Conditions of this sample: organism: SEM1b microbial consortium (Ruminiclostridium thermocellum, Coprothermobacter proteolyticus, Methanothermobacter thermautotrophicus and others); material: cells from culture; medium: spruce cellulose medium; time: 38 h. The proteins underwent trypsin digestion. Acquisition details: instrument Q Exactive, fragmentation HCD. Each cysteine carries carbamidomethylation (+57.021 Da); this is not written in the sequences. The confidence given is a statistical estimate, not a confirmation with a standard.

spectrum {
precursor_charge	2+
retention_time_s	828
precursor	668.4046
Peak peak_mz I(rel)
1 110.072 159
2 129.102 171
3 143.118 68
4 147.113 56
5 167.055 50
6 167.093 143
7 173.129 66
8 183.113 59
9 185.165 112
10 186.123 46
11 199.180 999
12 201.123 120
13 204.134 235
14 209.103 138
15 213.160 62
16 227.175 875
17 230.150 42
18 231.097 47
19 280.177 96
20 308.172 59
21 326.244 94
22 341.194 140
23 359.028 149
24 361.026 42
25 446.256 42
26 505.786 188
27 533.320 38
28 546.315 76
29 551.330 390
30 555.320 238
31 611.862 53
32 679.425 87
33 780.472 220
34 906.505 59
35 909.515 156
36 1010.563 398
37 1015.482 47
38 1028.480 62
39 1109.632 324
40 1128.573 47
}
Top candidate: LIVTETKPLHGK
Conf.: high, 99%
Mods: none; Elemental formula: C61H106N16O17; Calculated monoisotopic mass: 1334.7922 Da; Measured neutral mass: 1334.795 Da
Peak labels:
mz,ion
147.113,y1
204.134,y2
341.194,y3
551.330,y5
679.425,y6
780.472,y7
909.515,y8
1010.563,y9
505.786,y9++
1109.632,y10
555.320,y10++
611.862,y11++
227.175,b2
326.244,b3
129.102,y1-H2O
186.123,y2-H2O
446.256,y8-H2O++
546.315,y10-H2O++
199.180,a2
173.129,internal-VT-CO
183.113,internal-VT-H2O
185.165,internal-IV-CO
201.123,internal-VT
213.160,internal-IV
230.150,internal-TK
231.097,internal-TE
308.172,internal-LHG
110.072,imm H